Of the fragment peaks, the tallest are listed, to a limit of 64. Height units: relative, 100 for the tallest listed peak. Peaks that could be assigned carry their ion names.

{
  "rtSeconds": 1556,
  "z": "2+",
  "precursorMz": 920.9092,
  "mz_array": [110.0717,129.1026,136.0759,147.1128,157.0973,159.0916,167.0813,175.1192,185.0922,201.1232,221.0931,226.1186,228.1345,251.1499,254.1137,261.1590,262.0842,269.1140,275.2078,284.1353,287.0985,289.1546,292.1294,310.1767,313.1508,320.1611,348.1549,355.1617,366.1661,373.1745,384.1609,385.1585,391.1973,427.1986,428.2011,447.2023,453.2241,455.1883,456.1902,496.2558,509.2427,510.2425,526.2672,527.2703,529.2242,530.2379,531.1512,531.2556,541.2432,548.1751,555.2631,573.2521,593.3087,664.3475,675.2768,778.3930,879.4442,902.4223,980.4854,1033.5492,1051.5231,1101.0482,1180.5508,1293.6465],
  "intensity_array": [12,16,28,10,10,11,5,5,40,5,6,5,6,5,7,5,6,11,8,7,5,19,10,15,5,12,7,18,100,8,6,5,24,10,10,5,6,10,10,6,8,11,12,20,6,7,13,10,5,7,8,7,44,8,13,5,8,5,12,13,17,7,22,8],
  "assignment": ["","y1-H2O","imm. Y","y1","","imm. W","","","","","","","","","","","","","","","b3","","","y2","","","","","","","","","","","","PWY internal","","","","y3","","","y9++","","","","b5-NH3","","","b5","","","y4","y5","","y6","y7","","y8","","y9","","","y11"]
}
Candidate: NGDNM[+15.9949]IEATTNAPWYK
Match confidence: 99%
Next best: none close
Elemental formula: C79H117N21O28S
Monoisotopic mass: 1839.8098 Da
Mass error: -3.2 ppm
Backbone bonds with an ion: 11 of 15
Species: Saccharomyces cerevisiae
Cleavage: one end was not made by the enzyme
Order not fixed by the main ion series: N1-D3, N4-M5, I6-E7

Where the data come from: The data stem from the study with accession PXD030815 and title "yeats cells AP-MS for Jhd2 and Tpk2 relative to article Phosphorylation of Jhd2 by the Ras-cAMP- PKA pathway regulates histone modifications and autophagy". The sample was sourced from Saccharomyces cerevisiae. Conditions of this sample: material: affinity-purified protein complexes from cell lysate; medium: YPD rich medium; time: grown to OD600 1.0; extract: anti-FLAG or IgG bead affinity purification, on-bead trypsin digest. Digest: trypsin. MS2 spectra: HCD, acquired on Q Exactive HF.